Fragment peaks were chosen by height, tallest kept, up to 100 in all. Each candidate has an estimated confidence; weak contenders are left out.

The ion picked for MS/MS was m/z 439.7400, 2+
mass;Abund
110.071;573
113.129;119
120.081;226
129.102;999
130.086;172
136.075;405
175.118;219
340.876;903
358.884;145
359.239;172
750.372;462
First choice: KFEDIAR [very likely, 95%]
Chemical formula: C39H63N11O12; Theoretical neutral mass: 877.4658 Da; Intensity explained: 25%; Cleavages seen: 3 of 6; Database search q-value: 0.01; Protein's organism: Vibrio cholerae; Order not fixed by the main ion series: F2-D4, I5-A6
Assigned peaks:
immonium F 120.081
y1 175.118
y3 359.239
y6 750.372

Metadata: The analysed material came from Vibrio cholerae O1 biovar El Tor str. N16961. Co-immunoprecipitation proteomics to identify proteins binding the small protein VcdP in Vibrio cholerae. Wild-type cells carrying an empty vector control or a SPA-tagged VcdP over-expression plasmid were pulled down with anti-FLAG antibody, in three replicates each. The sample: material: cell lysate immunoprecipitate; genotype: wild type with empty vector control; treatment: anti-FLAG pull-down; medium: LB; time: mid-log phase. The proteins underwent trypsin digestion. Which instrument and fragmentation? Q Exactive Plus and HCD.